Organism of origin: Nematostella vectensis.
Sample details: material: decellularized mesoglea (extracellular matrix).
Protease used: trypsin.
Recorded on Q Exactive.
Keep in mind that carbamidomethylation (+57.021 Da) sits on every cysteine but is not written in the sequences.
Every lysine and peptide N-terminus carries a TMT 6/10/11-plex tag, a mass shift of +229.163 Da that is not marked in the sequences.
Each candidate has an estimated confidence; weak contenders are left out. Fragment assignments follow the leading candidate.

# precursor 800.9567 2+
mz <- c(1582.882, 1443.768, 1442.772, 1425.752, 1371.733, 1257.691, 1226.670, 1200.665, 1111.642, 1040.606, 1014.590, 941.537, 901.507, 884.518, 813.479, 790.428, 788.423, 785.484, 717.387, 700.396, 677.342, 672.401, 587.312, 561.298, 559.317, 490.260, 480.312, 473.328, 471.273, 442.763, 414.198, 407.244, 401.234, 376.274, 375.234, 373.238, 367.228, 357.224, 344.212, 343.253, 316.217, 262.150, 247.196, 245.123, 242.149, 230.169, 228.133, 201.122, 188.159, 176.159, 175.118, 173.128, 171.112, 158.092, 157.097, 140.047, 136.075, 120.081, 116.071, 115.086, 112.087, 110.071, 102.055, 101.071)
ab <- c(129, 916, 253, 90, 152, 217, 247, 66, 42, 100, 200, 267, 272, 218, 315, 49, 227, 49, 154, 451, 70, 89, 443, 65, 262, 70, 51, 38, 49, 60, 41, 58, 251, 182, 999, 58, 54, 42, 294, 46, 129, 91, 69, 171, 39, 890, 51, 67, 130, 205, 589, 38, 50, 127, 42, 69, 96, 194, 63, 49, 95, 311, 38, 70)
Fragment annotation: 175.118 -> y1 +R, 262.150 -> y2 +S, 375.234 -> y3 +L, 490.260 -> y4 +D, 561.298 -> y5 +A, 717.387 -> y7 +GV, 788.423 -> y8 +A, 901.507 -> y9 +L, 1014.590 -> y10 +L, 1200.665 -> y11 +W, 1257.691 -> y12 +G, 344.212 -> b1 +N, 401.234 -> b2 +G, 587.312 -> b3 +W, 700.396 -> b4 +L, 813.479 -> b5 +L, 884.518 -> b6 +A, 941.537 -> b7 +G, 1040.606 -> b8 +V, 1111.642 -> b9 +A, 1226.670 -> b10 +D, 158.092 -> y1-NH3, 245.123 -> y2-NH3, 357.224 -> y3-H2O, 316.217 -> a1, 373.238 -> a2, 559.317 -> a3, 672.401 -> a4, 785.484 -> a5, 157.097 -> int(GV), 171.112 -> int(VA), 173.128 -> int(LS-CO), 201.122 -> int(LS), 228.133 -> int(AGV), 242.149 -> int(LAG), 112.087 -> immonium R-NH3, 230.169 -> tag ion
ID: NGWLLAGVADLSR
Estimated confidence: 0.99
Alternative assignments: none
Mods: only the fixed ones | Monoisotopic mass: 1599.8936 Da | Precursor error: +3.3 ppm | Intensity explained: 69% | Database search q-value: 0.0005 | Residues whose order the peaks leave open: none